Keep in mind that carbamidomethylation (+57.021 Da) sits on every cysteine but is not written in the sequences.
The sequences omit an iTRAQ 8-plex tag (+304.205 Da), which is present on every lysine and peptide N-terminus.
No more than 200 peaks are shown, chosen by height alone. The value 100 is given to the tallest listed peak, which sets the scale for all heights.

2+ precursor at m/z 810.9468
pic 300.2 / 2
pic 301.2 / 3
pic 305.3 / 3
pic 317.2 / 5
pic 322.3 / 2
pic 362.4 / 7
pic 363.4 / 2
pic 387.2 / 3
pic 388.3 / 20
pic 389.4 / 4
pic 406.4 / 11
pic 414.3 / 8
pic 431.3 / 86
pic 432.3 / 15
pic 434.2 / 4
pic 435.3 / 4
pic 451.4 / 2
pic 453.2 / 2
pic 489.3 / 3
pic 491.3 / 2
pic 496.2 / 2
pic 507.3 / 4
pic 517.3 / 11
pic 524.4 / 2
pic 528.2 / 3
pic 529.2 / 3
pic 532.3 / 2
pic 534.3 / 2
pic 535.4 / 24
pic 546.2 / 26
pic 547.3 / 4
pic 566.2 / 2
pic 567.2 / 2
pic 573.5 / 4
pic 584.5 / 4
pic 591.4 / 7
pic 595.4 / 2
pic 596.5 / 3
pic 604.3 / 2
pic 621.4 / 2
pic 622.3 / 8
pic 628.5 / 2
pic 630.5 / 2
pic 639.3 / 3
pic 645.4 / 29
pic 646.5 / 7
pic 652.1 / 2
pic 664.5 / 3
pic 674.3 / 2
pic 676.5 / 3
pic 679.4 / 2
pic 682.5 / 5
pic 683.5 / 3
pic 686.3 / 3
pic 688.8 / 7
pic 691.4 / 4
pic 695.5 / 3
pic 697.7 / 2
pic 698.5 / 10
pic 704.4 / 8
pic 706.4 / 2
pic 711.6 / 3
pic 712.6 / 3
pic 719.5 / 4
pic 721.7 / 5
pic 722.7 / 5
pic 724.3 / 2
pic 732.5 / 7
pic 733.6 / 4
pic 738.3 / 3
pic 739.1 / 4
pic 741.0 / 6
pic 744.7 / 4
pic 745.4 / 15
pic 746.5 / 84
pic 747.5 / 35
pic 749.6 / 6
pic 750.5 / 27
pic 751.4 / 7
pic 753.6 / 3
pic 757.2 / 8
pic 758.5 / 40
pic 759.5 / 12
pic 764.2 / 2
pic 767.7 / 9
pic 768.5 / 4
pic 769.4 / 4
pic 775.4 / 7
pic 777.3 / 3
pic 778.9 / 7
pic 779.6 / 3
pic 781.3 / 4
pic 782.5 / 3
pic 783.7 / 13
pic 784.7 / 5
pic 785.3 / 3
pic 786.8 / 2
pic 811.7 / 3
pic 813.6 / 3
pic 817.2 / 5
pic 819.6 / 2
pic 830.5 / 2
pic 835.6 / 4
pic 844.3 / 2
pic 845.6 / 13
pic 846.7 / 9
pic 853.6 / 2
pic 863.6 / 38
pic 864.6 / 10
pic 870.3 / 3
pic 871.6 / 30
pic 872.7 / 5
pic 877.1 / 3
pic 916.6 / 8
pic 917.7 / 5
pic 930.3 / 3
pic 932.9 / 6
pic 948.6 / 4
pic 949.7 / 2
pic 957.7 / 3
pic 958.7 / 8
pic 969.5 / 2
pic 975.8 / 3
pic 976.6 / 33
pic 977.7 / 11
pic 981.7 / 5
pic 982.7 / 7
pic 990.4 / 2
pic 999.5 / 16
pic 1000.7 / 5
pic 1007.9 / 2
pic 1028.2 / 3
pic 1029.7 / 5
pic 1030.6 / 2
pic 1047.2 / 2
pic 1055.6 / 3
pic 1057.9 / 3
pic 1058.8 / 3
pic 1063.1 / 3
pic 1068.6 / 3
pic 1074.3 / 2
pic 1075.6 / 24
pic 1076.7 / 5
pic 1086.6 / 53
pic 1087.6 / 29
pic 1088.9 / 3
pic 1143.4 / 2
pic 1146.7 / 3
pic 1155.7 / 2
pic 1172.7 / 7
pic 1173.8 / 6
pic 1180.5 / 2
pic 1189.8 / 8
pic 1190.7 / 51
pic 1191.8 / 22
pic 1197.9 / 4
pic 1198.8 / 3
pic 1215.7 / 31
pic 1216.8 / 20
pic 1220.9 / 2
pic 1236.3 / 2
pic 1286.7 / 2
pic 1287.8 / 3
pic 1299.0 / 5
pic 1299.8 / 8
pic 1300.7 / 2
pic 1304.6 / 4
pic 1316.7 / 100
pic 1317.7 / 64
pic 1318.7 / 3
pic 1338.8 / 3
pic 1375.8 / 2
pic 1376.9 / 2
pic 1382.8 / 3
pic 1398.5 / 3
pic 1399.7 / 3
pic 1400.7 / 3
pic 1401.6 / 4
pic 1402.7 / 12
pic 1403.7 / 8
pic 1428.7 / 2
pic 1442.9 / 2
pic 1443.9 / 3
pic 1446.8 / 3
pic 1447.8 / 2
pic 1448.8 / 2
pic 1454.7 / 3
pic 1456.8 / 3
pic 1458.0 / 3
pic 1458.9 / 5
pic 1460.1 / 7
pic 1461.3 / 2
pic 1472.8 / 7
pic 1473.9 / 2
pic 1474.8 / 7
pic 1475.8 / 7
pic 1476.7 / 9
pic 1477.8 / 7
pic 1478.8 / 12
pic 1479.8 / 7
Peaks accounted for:
ion	m/z
y3-NH3	300.2
y3	317.2
b1	406.4
y4-NH3	414.3
y4	431.3
y4+i	432.3
a2	507.3
b2-H2O	517.3
b2	535.4
y5	546.2
y5+i	547.3
b3	622.3
y6	645.4
y6+i	646.5
b4-H2O	732.5
b4	750.5
b4+i	751.4
y7	758.5
y7+i	759.5
b5-H2O	845.6
y8-H2O	853.6
b5	863.6
b5+i	864.6
y8	871.6
y8+i	872.7
b6	976.6
b6+i	977.7
y9	999.5
y9+i	1000.7
y10-H2O	1068.6
b7	1075.6
b7+i	1076.7
y10	1086.6
y10+i	1087.6
b8-H2O	1172.7
b8-H2O+i	1173.8
b8	1190.7
b8+i	1191.8
y11	1215.7
y11+i	1216.8
b9-H2O	1286.7
b10	1375.8
b10+i	1376.9
b11	1446.8
b11+i	1447.8
Putative IDs:
  TESQLIVDNAAR (confident)
Modifications: only the fixed ones | Precursor error: +0.3 ppm | Intensity explained: 46% | Cleavages seen: 11 of 11 | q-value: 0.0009 | From protein: DNA helicase B (Helb, D4AAN8)

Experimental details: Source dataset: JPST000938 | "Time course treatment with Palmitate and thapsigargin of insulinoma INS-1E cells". This sample is of Rattus rattus origin. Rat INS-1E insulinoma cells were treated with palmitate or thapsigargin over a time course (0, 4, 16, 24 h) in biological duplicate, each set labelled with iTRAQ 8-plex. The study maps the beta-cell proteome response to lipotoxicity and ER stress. Recorded for this sample: material: INS-1E insulinoma cells; strain: INS-1E. Digestion enzyme: trypsin. Note that the data were acquired on LTQ Orbitrap Velos with CID fragmentation. The fragment scans are low resolution (about ±0.5 m/z).